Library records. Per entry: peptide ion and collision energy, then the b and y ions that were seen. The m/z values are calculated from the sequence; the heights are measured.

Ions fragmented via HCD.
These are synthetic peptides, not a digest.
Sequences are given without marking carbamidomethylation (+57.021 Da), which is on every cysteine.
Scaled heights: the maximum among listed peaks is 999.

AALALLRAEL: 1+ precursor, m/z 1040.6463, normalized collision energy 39
256.1656 : 999 (b3); 327.2027 : 959 (b4); 440.2867 : 330 (b5); 709.4719 : 160 (b7); 488.2827 : 90 (y4); 143.0815 : 60 (b2); 601.3668 : 60 (y5); 909.5516 : 60 (b9)
553.3708 : 50 (b6); 780.5090 : 30 (b8); 714.4509 : 20 (y6); 785.4880 : 20 (y7)

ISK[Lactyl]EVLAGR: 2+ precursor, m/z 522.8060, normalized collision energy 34
644.3726 : 999 (y6); 931.5207 : 859 (y8); 515.3300 : 620 (y5); 844.4887 : 475 (y7); 416.2616 : 460 (y4); 303.1775 : 252 (y3); 175.1190 : 145 (y1); 422.7480 : 122 (y7^2)
232.1404 : 116 (y2); 201.1234 : 97 (b2); 466.2640 : 47 (y8^2); 401.2395 : 46 (b3); 530.2820 : 35 (b4); 629.3505 : 18 (b5)

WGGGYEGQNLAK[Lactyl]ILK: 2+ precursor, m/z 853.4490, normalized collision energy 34
1056.6411 : 999 (y9); 147.1128 : 737 (y1); 260.1969 : 639 (y2); 1185.6837 : 532 (y10); 573.3970 : 491 (y4); 644.4341 : 435 (y5); 871.5612 : 423 (y7); 373.2809 : 365 (y3)
1519.8115 : 257 (y14); 757.5182 : 232 (y6); 244.1080 : 231 (b2); 301.1295 : 226 (b3); 358.1510 : 192 (b4); 1133.5011 : 116 (b11); 999.6197 : 115 (y8); 1462.7900 : 109 (y13)
650.2569 : 107 (b6); 521.2143 : 105 (b5); 1062.4640 : 75 (b10)

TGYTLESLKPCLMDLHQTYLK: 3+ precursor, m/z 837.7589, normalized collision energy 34
1518.7444 : 999 (y12); 536.2715 : 919 (b5); 147.1128 : 660 (y1); 789.4254 : 494 (y6); 902.5094 : 452 (y7); 322.1397 : 429 (b3); 988.5026 : 403 (y16^2); 423.1874 : 384 (b4)
260.1969 : 346 (y2); 159.0764 : 289 (b2); 1261.6609 : 266 (y10); 1017.5364 : 256 (y8); 1045.0447 : 236 (y17^2); 1148.5769 : 214 (y9); 823.9233 : 189 (y13^2); 759.8758 : 161 (y12^2)
524.3079 : 141 (y4)

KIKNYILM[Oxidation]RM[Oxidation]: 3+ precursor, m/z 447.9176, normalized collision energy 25
582.2738 : 999 (y4); 380.7394 : 290 (b6^2); 469.1898 : 270 (y3); 607.3252 : 210 (y9^2); 166.0532 : 150 (y1); 291.6405 : 120 (y4^2); 647.3875 : 120 (b5); 550.7832 : 110 (y8^2)
695.3579 : 80 (y5); 760.4716 : 70 (b6); 324.1974 : 50 (b5^2); 322.1544 : 40 (y2); 348.1826 : 40 (y5^2); 588.8497 : 40 (b9^2); 242.1863 : 30 (b2); 437.2815 : 30 (b7^2)
370.2813 : 20 (b3); 972.4641 : 20 (y7)

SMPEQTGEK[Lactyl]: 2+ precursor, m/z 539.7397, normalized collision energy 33
219.1339 : 999 (y1); 860.3996 : 214 (y7); 405.1980 : 163 (y3); 506.2457 : 159 (y4); 219.0798 : 133 (b2); 348.1765 : 81 (y2); 634.3043 : 48 (y5); 316.1326 : 12 (b3)
763.3469 : 12 (y6); 253.6265 : 6 (y4^2)

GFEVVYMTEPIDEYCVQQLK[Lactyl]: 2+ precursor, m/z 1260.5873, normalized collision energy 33
334.1397 : 999 (b3); 433.2082 : 752 (b4); 205.0972 : 651 (b2); 1266.6075 : 418 (b11); 532.2766 : 315 (b5); 826.3804 : 217 (b7); 927.4280 : 215 (b8); 695.3399 : 200 (b6)

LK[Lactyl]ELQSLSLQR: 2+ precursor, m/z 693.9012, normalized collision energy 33
1073.5950 : 999 (y9); 944.5524 : 487 (y8); 314.2074 : 426 (b2); 703.4097 : 414 (y6); 831.4683 : 411 (y7); 443.2500 : 369 (b3); 503.2936 : 187 (y4); 175.1190 : 125 (y1)
616.3777 : 108 (y5); 416.2616 : 47 (y3); 303.1775 : 47 (y2); 556.3341 : 44 (b4); 1273.7111 : 38 (y10); 637.3591 : 26 (y10^2); 684.3926 : 18 (b5); 486.2740 : 14 (b8^2)
771.4247 : 10 (b6)

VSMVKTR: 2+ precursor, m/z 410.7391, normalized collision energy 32
721.4025 : 999 (y6); 503.3300 : 899 (y4); 361.2049 : 669 (y6^2); 634.3705 : 659 (y5); 404.2616 : 609 (y3); 317.6889 : 240 (y5^2); 187.1077 : 210 (b2); 175.1190 : 180 (y1)
276.1666 : 140 (y2); 252.1686 : 100 (y4^2); 318.1482 : 40 (b3)

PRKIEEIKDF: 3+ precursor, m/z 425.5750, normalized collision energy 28
555.3193 : 999 (b9^2); 166.0863 : 879 (y1); 497.8058 : 749 (b8^2); 409.2082 : 500 (y3); 866.5094 : 470 (b7); 753.4254 : 450 (b6); 377.2163 : 410 (b6^2); 433.7584 : 410 (b7^2)
382.2561 : 390 (b3); 281.1132 : 380 (y2); 312.6950 : 290 (b5^2); 522.2922 : 290 (y4); 651.3348 : 270 (y5); 248.1737 : 260 (b4^2); 495.3402 : 190 (b4); 254.1611 : 170 (b2)
780.3774 : 150 (y6); 624.3828 : 140 (b5); 589.3324 : 80 (y9^2); 191.6317 : 60 (b3^2); 326.1711 : 40 (y5^2)